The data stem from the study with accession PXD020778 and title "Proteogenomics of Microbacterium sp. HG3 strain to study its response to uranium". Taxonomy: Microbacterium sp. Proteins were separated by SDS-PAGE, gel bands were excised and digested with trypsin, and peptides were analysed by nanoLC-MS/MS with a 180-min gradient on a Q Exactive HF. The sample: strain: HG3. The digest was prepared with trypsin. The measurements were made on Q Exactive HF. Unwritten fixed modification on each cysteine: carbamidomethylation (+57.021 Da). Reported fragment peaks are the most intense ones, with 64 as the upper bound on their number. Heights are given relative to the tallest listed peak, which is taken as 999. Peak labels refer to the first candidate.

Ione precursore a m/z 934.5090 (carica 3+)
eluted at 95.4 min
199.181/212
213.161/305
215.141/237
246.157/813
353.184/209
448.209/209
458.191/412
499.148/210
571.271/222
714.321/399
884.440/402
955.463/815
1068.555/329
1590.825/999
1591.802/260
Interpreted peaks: 199.181 [a2], 213.161 [int(VI)], 215.141 [int(IT)], 246.157 [y2], 353.184 [int(PSPA)], 448.209 [y4], 458.191 [int(PSGTD)], 571.271 [int(PSGTDI)], 714.321 [y6], 955.463 [y9], 1068.555 [y10], 1590.825 [y16]
Interpretation: LLPSGTDITVITPSPAVALAVAEHSDAR
Posterior probability: 60%
Neutral mass: 2800.505 Da